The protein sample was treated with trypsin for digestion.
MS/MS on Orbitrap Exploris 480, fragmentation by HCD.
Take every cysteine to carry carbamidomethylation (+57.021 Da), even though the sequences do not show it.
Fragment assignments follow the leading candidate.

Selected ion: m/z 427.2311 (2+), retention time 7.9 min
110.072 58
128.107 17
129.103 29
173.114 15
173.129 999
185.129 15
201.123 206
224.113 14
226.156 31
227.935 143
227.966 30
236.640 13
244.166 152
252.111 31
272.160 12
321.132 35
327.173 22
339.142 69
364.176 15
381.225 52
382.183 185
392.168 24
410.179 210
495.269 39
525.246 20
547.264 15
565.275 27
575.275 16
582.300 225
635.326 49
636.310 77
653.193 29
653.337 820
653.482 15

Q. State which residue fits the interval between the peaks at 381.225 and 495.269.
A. Gap of 114.044 observed, consistent with residue mass 114.043 for asparagine (N).

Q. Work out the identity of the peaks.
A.
immonium H 110.072
y1-H2O 129.103
a2 173.129
LA internal 185.129
b2 201.123
NH-CO internal 224.113
y2-H2O 226.156
y2 244.166
NH internal 252.111
b3 272.160
SNH-H2O internal 321.132
y6²⁺ 327.173
SNH internal 339.142
y3 381.225
ASNH internal 410.179
y4 495.269
y5-NH3 565.275
y5 582.300
y6-H2O 635.326
y6-NH3 636.310
y6 653.337

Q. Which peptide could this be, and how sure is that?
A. SLASNHPK
Confidence: firm, 99%

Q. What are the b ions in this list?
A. b2 and b3.

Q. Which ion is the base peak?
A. m/z 173.129 represents a2, namely the first 2 residues (SL), charge 1+, minus CO.

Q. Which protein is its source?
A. Serum deprivation-response protein (Cavin2, A0AAX6Q894, Heterocephalus glaber), residues 271 to 278 (other genes whose proteins hold it: 1).